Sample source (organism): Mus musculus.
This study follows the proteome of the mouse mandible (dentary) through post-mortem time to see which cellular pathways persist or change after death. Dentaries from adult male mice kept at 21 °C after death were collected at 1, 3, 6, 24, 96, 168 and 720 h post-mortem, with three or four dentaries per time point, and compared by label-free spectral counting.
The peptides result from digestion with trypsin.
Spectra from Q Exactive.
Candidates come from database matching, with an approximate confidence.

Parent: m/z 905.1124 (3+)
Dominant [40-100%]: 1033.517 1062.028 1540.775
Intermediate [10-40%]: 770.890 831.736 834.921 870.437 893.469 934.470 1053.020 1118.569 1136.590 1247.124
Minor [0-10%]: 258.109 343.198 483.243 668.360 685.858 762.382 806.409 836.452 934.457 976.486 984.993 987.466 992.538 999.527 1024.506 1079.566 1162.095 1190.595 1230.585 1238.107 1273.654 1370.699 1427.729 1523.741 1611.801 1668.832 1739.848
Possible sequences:
1) GYP[+15.9949]GSIGPTGAAGAP[+15.9949]GPHGSVGPAGKHGNR [very likely]
PTMs: oxidation on P3 and oxidation on P15; Formula: C115H177N39O38; Monoisotopic mass: 2712.3117 Da; Error: +1.4 ppm; Explained intensity: 94%; Measured neutral mass: 2712.315 Da; Order not shown by the fragments: G1-Y2, G10-A11, P23-A24, G25-K26, H27-R30
Peak identities: y24^2 at 1062.028 | y16 at 1540.775 | y23^2 at 1033.517 | y16^2 at 770.890 | y12 at 1136.590 | y25^2 at 1118.569 | y28^2 at 1247.124 | y9 at 893.469 | y21^2 at 934.470 | y24-18^2 at 1053.020 | y19^2 at 870.437 | y18^2 at 834.921 | y18 at 1668.832 | y14 at 1370.699 | y27^2 at 1190.595 | y22^2 at 984.993 | y23-18^2 at 1024.506 | y11 at 1079.566 | y10 at 992.538 | y26^2 at 1162.095 | y8 at 836.452 | y17^2 at 806.409 | y13 at 1273.654 | y15 at 1427.729 | y17 at 1611.801 | y16-17^2 at 762.382 | internal P[+15.9949]GS at 258.109 | y4 at 483.243 | y28-18^2 at 1238.107 | y16-17 at 1523.741 | y6 at 668.360 | y14^2 at 685.858 | y22-17^2 at 976.486